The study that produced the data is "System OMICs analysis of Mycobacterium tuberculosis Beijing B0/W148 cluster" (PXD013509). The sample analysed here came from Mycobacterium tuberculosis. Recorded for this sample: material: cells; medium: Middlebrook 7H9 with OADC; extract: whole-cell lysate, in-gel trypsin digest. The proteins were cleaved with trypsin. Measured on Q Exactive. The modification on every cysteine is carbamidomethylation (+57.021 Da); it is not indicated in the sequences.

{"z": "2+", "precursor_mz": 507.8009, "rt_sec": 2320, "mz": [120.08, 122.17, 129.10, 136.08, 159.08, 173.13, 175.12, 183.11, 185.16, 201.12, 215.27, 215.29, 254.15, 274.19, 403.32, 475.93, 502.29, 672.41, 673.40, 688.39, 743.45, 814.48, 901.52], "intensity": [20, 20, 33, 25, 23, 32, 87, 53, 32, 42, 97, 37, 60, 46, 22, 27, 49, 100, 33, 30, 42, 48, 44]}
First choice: LSAAGLVEVR
Estimated confidence: firm
Modifications: none | Precursor mass error: +0.3 ppm | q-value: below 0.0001 | Protein match: HTH-type transcriptional regulator Mce2R (mce2R, P9WMG5) | Position in protein: 58-67 | Order not shown by the fragments: G5-L6, V7-E8
What each peak is: int. SA at 159.08, a_2+ at 173.13, y_1+ at 175.12, b_2-H2O+ at 183.11, b_2+ at 201.12, b_3-H2O+ at 254.15, y_2+ at 274.19, y_4+ at 502.29, y_6+ at 672.41, y_7+ at 743.45, y_8+ at 814.48, y_9+ at 901.52